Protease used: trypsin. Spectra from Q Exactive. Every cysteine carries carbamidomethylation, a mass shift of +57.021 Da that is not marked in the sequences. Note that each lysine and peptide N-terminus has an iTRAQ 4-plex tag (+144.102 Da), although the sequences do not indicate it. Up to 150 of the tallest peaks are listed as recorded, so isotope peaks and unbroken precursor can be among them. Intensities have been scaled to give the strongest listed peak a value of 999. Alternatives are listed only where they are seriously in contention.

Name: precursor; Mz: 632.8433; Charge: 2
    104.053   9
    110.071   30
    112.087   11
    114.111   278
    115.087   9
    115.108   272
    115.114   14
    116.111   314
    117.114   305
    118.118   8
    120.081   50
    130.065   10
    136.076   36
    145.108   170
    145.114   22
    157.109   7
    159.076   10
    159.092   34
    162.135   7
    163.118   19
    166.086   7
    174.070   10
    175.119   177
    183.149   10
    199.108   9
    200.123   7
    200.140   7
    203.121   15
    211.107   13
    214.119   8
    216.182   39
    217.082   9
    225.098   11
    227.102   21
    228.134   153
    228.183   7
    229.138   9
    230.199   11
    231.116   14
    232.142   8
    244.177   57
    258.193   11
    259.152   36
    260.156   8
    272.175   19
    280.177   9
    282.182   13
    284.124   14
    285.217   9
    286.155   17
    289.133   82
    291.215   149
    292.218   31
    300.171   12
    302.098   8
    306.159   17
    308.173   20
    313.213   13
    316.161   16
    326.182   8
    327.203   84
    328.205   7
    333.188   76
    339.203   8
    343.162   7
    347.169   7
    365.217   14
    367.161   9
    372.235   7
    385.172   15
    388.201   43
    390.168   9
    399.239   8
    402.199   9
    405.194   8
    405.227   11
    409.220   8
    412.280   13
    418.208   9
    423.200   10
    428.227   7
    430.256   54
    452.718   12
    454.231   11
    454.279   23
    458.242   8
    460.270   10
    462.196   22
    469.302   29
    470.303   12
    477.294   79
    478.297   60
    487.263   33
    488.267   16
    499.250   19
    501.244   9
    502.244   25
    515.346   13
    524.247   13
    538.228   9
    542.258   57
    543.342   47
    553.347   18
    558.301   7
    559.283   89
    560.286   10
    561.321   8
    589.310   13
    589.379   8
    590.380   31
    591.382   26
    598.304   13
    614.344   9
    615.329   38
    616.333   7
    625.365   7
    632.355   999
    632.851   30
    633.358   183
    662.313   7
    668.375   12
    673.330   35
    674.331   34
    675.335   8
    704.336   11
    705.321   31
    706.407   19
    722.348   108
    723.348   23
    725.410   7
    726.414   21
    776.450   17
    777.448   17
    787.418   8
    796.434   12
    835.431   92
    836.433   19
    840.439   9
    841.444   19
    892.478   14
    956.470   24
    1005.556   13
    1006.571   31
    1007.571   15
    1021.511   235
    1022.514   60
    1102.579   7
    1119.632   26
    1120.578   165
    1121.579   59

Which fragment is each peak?
175.119 is y1 +R; 333.188 is y3 +GT; 559.283 is y5 +PE; 722.348 is y6 +Y; 835.431 is y7 +I; 1021.511 is y8 +W; 244.177 is b1 +V; 430.256 is b2 +W; 543.342 is b3 +I; 706.407 is b4 +Y; 157.109 is y1-18; 316.161 is y3-17; 542.258 is y5-17; 704.336 is y6-18; 705.321 is y6-17; 216.182 is a1; 515.346 is a3; 284.124 is int PEG; 385.172 is int PEGT; 390.168 is int YPE; 560.286 is int WIYP; 112.087 is Imm-R-17; 136.076 is Imm-Y; 159.092 is Imm-W; 145.108 is cleaved tag; 114.111 is reporter; 115.108 is reporter; 115.114 is reporter; 116.111 is reporter; 117.114 is reporter; 118.118 is reporter isotope; 723.348 is y6 isotope; 836.433 is y7 isotope; 1022.514 is y8 isotope

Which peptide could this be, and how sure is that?
#1 VWIYPEGTR [almost certain]